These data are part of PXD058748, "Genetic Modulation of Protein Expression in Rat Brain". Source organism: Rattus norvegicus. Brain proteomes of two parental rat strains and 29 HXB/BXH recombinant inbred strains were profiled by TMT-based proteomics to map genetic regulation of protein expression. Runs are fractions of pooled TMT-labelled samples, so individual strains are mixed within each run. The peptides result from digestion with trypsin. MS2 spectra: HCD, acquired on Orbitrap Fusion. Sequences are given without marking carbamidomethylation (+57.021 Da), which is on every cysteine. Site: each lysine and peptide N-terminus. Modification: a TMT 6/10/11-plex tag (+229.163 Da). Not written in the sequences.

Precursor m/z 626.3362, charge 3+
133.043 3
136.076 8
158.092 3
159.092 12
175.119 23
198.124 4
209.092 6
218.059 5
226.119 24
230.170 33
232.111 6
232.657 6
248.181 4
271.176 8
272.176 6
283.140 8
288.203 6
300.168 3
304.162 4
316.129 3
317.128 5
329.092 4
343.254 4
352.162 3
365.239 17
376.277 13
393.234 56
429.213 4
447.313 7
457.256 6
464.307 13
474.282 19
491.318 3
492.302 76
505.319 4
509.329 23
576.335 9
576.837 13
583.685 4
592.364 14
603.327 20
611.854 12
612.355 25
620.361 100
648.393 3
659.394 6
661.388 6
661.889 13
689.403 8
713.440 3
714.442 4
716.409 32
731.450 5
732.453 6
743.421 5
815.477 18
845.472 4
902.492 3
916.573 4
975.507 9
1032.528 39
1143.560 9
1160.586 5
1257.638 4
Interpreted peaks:
y1	175.119
y2	288.203
y3	474.282
y4	603.327
y5	716.409
y6	815.477
y7	975.507
y8	1032.528
y9	1160.586
y10	1257.638
b1	393.234
b2	492.302
b3	620.361
b5	845.472
b6	902.492
y1-17	158.092
y2-17	271.176
y3-17	457.256
a1	365.239
a2	464.307
a3	592.364
int QP-28	198.124
int GC	218.059
int QP	226.119
int WI-28	272.176
int PQG	283.140
int WI	300.168
int EW	316.129
int GCV	317.128
int LEW	429.213
C(cam) immonium	133.043
Y immonium	136.076
W immonium	159.092
whole tag	230.170
Putative IDs:
1. YVQPQGCVLEWIR | confident, 99%
Mods: only the fixed ones
Calculated mass: 1875.9868 Da
Cleavages seen: 12 of 12
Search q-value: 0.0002